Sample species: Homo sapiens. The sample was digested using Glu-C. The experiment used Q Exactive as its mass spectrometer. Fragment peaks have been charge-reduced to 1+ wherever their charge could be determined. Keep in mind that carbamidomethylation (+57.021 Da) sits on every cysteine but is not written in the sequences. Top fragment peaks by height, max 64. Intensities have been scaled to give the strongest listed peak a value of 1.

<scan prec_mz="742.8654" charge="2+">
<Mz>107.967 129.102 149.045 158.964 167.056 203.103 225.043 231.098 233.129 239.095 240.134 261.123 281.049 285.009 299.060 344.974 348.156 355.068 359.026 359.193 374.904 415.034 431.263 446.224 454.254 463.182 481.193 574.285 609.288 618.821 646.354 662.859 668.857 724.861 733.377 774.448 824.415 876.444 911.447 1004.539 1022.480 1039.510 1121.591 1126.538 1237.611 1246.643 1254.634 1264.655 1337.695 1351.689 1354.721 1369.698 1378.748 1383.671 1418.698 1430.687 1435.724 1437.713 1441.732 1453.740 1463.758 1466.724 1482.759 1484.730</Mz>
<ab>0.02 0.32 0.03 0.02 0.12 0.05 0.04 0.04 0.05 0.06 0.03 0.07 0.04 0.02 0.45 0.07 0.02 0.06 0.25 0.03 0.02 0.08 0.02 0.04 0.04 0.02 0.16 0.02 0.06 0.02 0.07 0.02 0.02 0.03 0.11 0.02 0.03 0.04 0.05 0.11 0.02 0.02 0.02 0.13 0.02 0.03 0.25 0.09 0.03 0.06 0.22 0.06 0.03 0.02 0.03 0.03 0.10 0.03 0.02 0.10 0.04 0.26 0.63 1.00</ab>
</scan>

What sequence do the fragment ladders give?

With a charge of 2+, the precursor at m/z 742.8654 amounts to 1483.716 Da as a neutral molecule.

y series | from C-terminus | start H2O + H+ (19.018):
y 481.193: +462.175 = an unassigned stretch
y 609.288: +128.095 = K
y 824.415: +215.127 = a gap that could be K + S
y 911.447: +87.032 = S
y 1039.510: +128.063 = Q
y 1126.538: +87.028 = S
y 1254.634: +128.096 = K
y 1383.671: +129.037 = E
Last y ion to MH+: 101.05 = T

The b series goes from the N-terminus, and its starting value is a proton (1.007):
b2 231.098: +230.091 = a gap that could be E + T, or M + V
b3 359.193: +128.095 = K
b4 446.224: +87.031 = S
b5 574.285: +128.061 = Q
b 876.444: +302.159 = an unassigned stretch
b 1004.539: +128.095 = K
b 1264.655: +260.116 = a gap that could be L/I + M(+15.99), or P + Y
b 1351.689: +87.034 = S
The whole peptide (MH+ - H2O) lies 115.02 above the last b ion, matching D

What the steps support is TEKSQS(215.127 Da)K(260.116 Da)SD; they leave the rest open.

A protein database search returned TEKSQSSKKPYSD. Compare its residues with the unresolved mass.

SK accounts for the 215.127 gap (calc. 215.127).
PY accounts for the 260.116 gap (calc. 260.116).
Peptide mass: 1483.715 Da (calculated).

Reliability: 99%
Fragment assignments:
1484.730  p
1254.634  y11
481.193  y4
1126.538  y10
1004.539  b9
1264.655  b11
1351.689  b12
609.288  y5
911.447  y8
203.103  a2
231.098  b2
446.224  b4
876.444  b8
359.193  b3
824.415  y7
1246.643  b11-H2O
1237.611  y11-NH3
574.285  b5
431.263  internal-SSKK
1039.510  y9
1022.480  y9-NH3
348.156  internal-PYS
1383.671  y12
618.821  y11-H2O^2
463.182  y4-H2O